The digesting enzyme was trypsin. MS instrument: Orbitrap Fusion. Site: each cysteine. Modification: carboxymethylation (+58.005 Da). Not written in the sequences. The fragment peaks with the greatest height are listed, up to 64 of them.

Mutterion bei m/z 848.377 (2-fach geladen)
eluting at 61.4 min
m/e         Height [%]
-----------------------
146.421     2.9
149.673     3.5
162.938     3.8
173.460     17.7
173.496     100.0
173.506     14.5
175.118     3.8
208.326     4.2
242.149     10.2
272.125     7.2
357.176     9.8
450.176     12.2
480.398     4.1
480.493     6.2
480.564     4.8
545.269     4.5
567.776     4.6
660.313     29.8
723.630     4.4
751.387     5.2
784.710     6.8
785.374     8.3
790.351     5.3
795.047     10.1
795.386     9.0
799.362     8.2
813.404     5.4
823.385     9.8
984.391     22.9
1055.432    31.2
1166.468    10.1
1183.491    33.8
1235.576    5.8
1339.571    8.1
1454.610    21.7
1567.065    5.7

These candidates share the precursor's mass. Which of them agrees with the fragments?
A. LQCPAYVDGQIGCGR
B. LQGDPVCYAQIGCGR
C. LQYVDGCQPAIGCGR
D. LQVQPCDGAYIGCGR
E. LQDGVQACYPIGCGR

Answer E: LQDGVQACYPIGCGR.

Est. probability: 0.99
Assigned peaks:
ion	m/z
y10	1183.49
y9	1055.43
y6	660.31
y8	984.39
y13	1454.61
y4	450.18
b2	242.15
y10-NH3	1166.47
y7	823.39
b3	357.18
y12	1339.57
int. DGV	272.13
y1	175.12